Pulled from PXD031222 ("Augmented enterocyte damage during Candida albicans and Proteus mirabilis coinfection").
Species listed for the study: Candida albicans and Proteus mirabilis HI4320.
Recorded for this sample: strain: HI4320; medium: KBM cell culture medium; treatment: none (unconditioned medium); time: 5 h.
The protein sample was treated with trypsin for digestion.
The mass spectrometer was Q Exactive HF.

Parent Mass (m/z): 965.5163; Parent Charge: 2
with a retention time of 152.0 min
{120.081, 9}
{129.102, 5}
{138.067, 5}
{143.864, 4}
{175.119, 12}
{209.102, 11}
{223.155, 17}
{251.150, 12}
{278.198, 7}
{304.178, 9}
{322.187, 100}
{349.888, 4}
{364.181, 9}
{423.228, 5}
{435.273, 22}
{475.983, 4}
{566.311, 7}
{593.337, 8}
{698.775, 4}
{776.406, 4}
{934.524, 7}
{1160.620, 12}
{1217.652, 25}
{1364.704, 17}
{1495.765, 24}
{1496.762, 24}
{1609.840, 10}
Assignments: y1 175.12, y3 423.23, y5 593.34, y8 934.52, y10 1160.62, y11 1217.65, y12 1364.70, y13 1495.77, b3 322.19, b4 435.27, b5 566.31, b3-H2O 304.18, internal AH 209.10, internal HI-CO 223.16, internal HI 251.15, imm. F 120.08, y13 M+1 1496.76
Putative peptide: LAHIMFGPEVIEVATFR
Conf.: highly likely, 95%
Also possible: LAHIMFGPEVIEVAFTR, less likely, 5%
Two adjacent residues could be the other way round.
Mods: none; Explained intensity: 85%; Cleavages seen: 9 of 16; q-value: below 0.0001; Source protein: Poly(A) polymerase I (pcnB, B4EUD5); Stretches of unproven order: L1-H3, P8-E9, V10-E12, V13-A14, T15-F16